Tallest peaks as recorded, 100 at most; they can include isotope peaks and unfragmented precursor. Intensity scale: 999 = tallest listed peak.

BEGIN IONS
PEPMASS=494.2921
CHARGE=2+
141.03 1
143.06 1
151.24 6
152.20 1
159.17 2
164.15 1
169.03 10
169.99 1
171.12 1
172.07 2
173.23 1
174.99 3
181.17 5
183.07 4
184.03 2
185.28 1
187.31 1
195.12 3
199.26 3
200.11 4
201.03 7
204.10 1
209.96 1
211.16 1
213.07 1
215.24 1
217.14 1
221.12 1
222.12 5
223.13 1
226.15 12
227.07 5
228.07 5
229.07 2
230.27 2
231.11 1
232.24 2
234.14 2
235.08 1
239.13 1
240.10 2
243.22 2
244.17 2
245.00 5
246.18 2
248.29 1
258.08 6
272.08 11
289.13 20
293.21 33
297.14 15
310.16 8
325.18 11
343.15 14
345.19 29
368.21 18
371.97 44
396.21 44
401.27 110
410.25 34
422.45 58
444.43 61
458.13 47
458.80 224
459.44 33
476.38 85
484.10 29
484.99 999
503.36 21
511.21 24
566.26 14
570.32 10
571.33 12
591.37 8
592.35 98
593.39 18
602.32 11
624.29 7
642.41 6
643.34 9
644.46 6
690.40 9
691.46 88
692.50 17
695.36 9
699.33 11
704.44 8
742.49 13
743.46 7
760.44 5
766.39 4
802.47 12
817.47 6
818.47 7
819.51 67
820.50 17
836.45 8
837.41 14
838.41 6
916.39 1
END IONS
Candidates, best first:
1) APQVVAEAAK(+4) [0.99]
Elemental formula: C43H70[2H]4N12O14; Matched intensity: 69%; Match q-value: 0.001; Source protein: H/ACA ribonucleoprotein complex subunit DKC1 (DKC1, O60832); Position in protein: 434-443; Taxon: Homo sapiens
Peak identities:
m/z 293.21: y3
m/z 396.21: b4
m/z 401.27: y8-18^2
m/z 410.25: y8^2
m/z 422.45: y4
m/z 458.80: y9^2
m/z 476.38: y5-17
m/z 484.99: precursor-18^2
m/z 592.35: y6
m/z 593.39: y6 M+1
m/z 691.46: y7
m/z 692.50: y7 M+1

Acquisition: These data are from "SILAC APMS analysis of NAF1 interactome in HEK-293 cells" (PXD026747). The biological material was derived from Homo sapiens. Proteins were proteolysed with trypsin. Acquired on LTQ Orbitrap Elite. MS2 resolution: low (0.5 m/z tolerance).